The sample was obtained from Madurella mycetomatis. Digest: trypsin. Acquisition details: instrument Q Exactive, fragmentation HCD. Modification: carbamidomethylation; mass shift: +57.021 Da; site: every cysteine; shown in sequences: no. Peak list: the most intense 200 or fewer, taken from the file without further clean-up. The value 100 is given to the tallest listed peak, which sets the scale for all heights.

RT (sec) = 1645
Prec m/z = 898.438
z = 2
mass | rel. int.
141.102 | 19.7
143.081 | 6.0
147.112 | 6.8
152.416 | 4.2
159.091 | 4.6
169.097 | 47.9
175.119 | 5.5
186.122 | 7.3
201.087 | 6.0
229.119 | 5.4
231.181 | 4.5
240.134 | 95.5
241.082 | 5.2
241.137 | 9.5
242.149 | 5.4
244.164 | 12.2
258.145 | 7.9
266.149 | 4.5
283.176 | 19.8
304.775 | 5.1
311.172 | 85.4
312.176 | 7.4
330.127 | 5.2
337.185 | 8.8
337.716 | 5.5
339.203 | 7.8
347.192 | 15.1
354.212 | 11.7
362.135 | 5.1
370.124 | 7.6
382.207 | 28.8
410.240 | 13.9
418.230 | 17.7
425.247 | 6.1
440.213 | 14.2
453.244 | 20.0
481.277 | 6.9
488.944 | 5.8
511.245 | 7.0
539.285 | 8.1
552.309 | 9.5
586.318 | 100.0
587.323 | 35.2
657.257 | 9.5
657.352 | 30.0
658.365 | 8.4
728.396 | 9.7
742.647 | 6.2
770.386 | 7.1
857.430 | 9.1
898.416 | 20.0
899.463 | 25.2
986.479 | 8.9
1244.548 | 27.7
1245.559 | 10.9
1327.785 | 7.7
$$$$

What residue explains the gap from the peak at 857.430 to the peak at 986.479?
They sit 129.049 apart, and that matches glutamate (E) (residue mass 129.043).

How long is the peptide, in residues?
19 residues long.

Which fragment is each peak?
147.112 -> y1+, 347.192 -> y3+, 418.230 -> y4+, 586.318 -> y6+, 657.352 -> y7+, 728.396 -> y8+, 857.430 -> y9+, 986.479 -> y10+, 1244.548 -> y12+, 143.081 -> b2+, 240.134 -> b3+, 311.172 -> b4+, 382.207 -> b5+, 453.244 -> b6+, 552.309 -> b7+, 258.145 -> y2-H2O+, 283.176 -> a4+, 354.212 -> a5+, 425.247 -> a6+, 141.102 -> int AP-CO, 169.097 -> int AP, 201.087 -> int EA, 229.119 -> int VE, 242.149 -> int AAV, 330.127 -> int EEA, 410.240 -> int PAAAV, 440.213 -> int PAAAE, 539.285 -> int PAAAVE, 241.137 -> b3+ isotope, 312.176 -> b4+ isotope, 587.323 -> y6+ isotope, 1245.559 -> y12+ isotope

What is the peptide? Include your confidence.
AAPAAAVEEEEAAPAAAEK (99%)

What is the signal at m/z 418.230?
m/z 418.230: y4+, the last 4 residues (AAEK), charge 1+.

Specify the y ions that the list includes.
y1, y3, y4, y6, y7, y8, y9, y10 and y12.

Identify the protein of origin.
54S ribosomal protein L12, mitochondrial (MMYC01_201175, A0A175WG70), residues 92 to 110.

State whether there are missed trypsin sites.
The peptide contains none.